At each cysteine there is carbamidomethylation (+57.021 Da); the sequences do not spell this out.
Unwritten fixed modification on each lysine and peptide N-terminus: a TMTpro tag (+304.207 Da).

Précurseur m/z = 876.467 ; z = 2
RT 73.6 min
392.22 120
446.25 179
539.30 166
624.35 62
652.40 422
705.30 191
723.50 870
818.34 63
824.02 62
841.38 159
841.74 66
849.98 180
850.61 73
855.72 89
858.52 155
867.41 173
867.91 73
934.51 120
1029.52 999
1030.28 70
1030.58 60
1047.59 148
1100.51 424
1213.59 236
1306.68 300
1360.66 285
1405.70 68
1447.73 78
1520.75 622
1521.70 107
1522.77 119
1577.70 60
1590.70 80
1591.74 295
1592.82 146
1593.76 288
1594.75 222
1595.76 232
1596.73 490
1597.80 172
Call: SFLAPNIGSDVDGR
Probability: 0.99
Modified residues: only the fixed ones; Share of listed intensity explained: 64%; Cleavages seen: 10 of 13; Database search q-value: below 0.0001; Order not fixed by the main ion series: P5-N6, G8-D10
Peaks accounted for:
392.22 120 (b1)
446.25 179 (y4)
539.30 166 (b2)
624.35 62 (a3)
652.40 422 (b3)
705.30 191 (y7)
723.50 870 (b4)
818.34 63 (y8)
824.02 62 (unknown)
841.38 159 (unknown)
841.74 66 (unknown)
849.98 180 (unknown)
850.61 73 (unknown)
855.72 89 (unknown)
858.52 155 (unknown)
867.41 173 (precursor-H2O++)
867.91 73 (unknown)
934.51 120 (b6)
1029.52 999 (y10)
1030.28 70 (unknown)
1030.58 60 (unknown)
1047.59 148 (b7)
1100.51 424 (y11)
1213.59 236 (y12)
1306.68 300 (b10)
1360.66 285 (y13)
1405.70 68 (b11)
1447.73 78 (unknown)
1520.75 622 (b12)
1521.70 107 (b12 13C)
1522.77 119 (unknown)
1577.70 60 (b13)
1590.70 80 (unknown)
1591.74 295 (unknown)
1592.82 146 (unknown)
1593.76 288 (unknown)
1594.75 222 (unknown)
1595.76 232 (unknown)
1596.73 490 (unknown)
1597.80 172 (unknown)

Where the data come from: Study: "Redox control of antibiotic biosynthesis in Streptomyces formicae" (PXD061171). The specimen is from Streptomyces formicae. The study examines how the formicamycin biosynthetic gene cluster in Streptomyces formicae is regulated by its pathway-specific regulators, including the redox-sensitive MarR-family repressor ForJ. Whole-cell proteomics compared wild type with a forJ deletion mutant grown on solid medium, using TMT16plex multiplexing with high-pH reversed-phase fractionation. Sample details: material: whole-cell biomass; medium: SFM agar; time: 5 days growth. Proteolysis: trypsin. Peptides were fragmented with CID and the spectra were recorded on Orbitrap Eclipse. The fragment scans are low resolution (about ±0.5 m/z).